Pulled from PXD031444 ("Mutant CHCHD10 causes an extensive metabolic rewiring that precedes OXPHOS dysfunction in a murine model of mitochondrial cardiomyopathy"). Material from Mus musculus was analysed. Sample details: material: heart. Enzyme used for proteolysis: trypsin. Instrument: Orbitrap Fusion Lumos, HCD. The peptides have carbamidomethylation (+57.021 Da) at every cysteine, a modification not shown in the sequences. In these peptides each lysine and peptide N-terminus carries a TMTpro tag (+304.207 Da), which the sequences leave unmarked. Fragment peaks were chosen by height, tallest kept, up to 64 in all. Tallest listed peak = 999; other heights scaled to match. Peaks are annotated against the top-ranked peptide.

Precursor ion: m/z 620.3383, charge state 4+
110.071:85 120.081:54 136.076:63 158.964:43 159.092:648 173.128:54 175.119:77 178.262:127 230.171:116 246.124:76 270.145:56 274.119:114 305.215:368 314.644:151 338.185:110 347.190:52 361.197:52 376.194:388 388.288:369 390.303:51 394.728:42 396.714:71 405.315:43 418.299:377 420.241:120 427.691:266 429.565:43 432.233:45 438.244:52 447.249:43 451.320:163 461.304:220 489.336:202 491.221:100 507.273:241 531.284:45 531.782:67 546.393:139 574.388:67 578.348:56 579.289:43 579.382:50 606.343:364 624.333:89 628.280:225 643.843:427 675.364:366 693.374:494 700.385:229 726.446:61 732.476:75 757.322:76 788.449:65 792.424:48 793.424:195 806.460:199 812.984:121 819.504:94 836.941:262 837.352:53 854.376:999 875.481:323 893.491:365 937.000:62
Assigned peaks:
175.12: y1
376.19: y4
491.22: y5
628.28: y6
314.64: y6++
757.32: y7
854.38: y8
427.69: y8++
643.84: y9++
429.57: y9+++
700.39: y10++
793.42: y11++
836.94: y12++
937.00: y14++
420.24: b1
507.27: b2
606.34: b3
693.37: b4
806.46: b5
893.49: b6
812.98: b9++
837.35: y8-NH3
675.36: b4-H2O
788.45: b5-H2O
875.48: b6-H2O
578.35: a3
246.12: internal SW-CO
274.12: internal SW
546.39: internal LK
732.48: internal WLK
819.50: internal SWLK
110.07: imm(H)
159.09: imm(W)
305.22: tag ion
Sequence: DSVSLSWLKPEHDGGSR
Probability: 99%
Modified residues: only the fixed ones | Bonds covered: 14 of 16 | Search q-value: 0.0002 | Species: Mus musculus | Neutral mass: 2477.324 Da